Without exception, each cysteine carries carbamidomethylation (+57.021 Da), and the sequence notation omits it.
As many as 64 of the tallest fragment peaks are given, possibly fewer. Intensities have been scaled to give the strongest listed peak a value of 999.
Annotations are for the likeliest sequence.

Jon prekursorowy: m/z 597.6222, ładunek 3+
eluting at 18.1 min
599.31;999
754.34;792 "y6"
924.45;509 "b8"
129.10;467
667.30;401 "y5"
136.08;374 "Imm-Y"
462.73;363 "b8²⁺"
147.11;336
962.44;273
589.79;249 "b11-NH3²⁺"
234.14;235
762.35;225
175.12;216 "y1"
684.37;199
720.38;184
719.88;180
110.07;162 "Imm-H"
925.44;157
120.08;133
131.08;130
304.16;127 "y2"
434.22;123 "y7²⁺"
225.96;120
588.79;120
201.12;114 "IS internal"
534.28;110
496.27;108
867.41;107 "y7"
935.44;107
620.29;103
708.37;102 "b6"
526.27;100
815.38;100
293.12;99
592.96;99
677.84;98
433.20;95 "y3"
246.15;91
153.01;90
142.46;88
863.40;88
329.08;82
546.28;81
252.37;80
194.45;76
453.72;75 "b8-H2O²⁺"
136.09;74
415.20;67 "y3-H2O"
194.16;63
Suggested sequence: KHEAIETDISAYEER, probability 0.99
Formula: C76H119N21O29 | Calculated mass: 1789.8483 Da | Mass error: -1.9 ppm | Intensity explained: 41% | Bonds covered: 7 of 14 | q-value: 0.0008

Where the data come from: The sample is from Scophthalmus maximus. Experimental condition: material: liver lipid droplets; time: 48 hours post-injection; treatment: PBS injection (control). Cleaved with trypsin. Precursors were fragmented using HCD; instrument: Q Exactive HF.